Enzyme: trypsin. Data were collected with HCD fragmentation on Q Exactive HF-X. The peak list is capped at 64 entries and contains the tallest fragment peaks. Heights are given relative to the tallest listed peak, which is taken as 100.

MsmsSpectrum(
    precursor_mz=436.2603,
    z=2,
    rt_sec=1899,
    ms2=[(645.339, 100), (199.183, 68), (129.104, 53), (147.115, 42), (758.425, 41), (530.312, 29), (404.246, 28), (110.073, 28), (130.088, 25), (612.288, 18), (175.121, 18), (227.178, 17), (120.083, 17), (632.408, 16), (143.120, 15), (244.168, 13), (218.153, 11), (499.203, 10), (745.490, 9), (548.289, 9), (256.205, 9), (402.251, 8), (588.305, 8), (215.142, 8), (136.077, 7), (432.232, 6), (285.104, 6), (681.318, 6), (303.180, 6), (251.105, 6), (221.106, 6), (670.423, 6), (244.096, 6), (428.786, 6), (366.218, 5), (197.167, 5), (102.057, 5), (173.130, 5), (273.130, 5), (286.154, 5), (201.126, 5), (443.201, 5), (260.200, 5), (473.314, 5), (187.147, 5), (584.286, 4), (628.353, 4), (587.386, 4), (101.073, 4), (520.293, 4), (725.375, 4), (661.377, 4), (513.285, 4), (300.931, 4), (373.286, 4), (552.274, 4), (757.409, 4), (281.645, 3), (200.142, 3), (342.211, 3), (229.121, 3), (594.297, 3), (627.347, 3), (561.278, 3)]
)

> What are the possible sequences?
ILDQVQR
Certainty: 0.99
Next best: none

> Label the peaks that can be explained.
101.073: immonium Q | 175.121: y1 | 199.183: a2 | 227.178: b2 | 286.154: y2-NH3 | 303.180: y2 | 402.251: y3 | 513.285: y4-NH3 | 530.312: y4 | 645.339: y5 | 758.425: y6
Looks chimeric with: HM[Oxidation]VDLIK/2 at m/z 436.24, with 147.115: y1 | 260.200: y2 | 285.104: b2 | 373.286: y3 | 499.203: b4 | 587.386: y5 | 612.288: b5 | 725.375: b6